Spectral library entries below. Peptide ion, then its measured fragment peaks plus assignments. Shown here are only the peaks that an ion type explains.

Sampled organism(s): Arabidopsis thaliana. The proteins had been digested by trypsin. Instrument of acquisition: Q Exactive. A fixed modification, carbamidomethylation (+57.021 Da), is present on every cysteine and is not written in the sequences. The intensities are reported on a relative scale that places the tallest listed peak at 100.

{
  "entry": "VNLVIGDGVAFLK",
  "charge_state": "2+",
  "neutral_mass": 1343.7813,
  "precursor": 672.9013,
  "ms2": [[129.103, 4, "y1-H2O"], [185.166, 6, "LV-CO internal"], [197.093, 6, "b2-NH3"], [200.139, 4, "NL-CO internal"], [213.161, 5, "LV internal"], [214.120, 100, "b2"], [228.135, 6, "NL internal"], [260.199, 5, "y2"], [327.204, 66, "b3"], [407.267, 10, "y3"], [426.274, 6, "b4"], [478.302, 18, "y4"], [634.396, 12, "y6"], [806.443, 32, "y8"], [919.528, 52, "y9"], [1018.591, 17, "y10"], [1131.687, 10, "y11"]]
}
How sure: confident, 99%